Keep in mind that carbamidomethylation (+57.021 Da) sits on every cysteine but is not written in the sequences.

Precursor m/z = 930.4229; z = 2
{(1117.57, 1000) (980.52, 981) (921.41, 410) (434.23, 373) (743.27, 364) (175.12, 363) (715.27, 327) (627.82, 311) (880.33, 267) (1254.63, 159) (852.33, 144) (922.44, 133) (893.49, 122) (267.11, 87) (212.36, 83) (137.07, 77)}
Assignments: 175.12 (y1) | 434.23 (y4) | 893.49 (y8) | 980.52 (y9) | 1117.57 (y10) | 1254.63 (y11) | 627.82 (y11++) | 743.27 (b6) | 880.33 (b7) | 715.27 (a6) | 852.33 (a7) | 921.41 (precursor-H2O++) | 267.11 (EH internal)
Top candidate: MSEEEHHSFNVVGTTR
Assignment confidence: 0.90
Mods: none | Calculated mass: 1858.8268 Da | Precursor mass error: +2.4 ppm | Intensity explained: 94% | Backbone bonds with an ion: 6 of 15 | Protein: UDP-glucose 4-epimerase (MXAN_1947, Q1DAY8) | Protein's organism: Myxococcus xanthus

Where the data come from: Organism(s): Myxococcus xanthus DK 1622. Recorded for this sample: strain: DK1622 derivative. Digestion was done with trypsin. The peptides were measured on Q Exactive.